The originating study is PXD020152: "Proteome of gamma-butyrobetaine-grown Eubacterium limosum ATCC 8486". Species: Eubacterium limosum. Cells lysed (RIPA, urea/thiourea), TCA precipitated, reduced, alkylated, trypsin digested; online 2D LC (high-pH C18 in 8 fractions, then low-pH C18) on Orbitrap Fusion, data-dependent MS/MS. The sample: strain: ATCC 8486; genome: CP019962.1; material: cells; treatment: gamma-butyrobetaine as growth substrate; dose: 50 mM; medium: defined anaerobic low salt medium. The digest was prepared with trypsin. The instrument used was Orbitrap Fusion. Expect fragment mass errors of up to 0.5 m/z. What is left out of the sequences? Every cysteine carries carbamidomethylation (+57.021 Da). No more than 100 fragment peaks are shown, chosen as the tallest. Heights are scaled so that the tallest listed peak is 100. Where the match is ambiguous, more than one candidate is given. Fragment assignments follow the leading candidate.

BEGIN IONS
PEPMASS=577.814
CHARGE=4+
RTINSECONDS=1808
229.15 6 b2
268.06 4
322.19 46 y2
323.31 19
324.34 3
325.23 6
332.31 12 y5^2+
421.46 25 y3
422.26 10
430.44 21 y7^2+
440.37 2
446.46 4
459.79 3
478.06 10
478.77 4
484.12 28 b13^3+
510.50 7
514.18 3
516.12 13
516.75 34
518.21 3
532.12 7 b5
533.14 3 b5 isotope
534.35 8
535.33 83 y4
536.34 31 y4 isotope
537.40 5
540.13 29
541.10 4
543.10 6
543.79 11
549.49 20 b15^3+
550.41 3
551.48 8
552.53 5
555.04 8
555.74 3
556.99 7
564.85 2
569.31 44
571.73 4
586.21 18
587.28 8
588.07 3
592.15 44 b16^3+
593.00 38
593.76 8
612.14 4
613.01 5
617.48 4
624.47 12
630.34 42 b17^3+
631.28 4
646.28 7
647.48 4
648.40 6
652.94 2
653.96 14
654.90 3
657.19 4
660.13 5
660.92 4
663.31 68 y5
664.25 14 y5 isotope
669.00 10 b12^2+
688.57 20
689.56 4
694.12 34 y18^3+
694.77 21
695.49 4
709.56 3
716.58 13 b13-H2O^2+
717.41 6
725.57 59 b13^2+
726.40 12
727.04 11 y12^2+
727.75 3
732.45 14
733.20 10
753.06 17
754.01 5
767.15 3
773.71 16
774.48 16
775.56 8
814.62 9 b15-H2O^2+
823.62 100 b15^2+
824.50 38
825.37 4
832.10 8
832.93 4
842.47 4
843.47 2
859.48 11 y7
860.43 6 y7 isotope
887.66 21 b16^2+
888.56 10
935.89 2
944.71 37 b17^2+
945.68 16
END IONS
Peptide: LDTSDVKPTEHILPVQNVFR 99%
PTMs: none
Elemental formula: C103H166N28O32
Explained intensity: 53%
Protein: Aspartyl/glutamyl-tRNA(Asn/Gln) amidotransferase subunit C (gatC, A0A0U3G1G9)
Taxon: Eubacterium limosum
Precursor neutral mass: 2307.227 Da
Order not fixed by the main ion series: L1-D2, T3-D5, V6-P8, T9-I12, P14-V15, F19-R20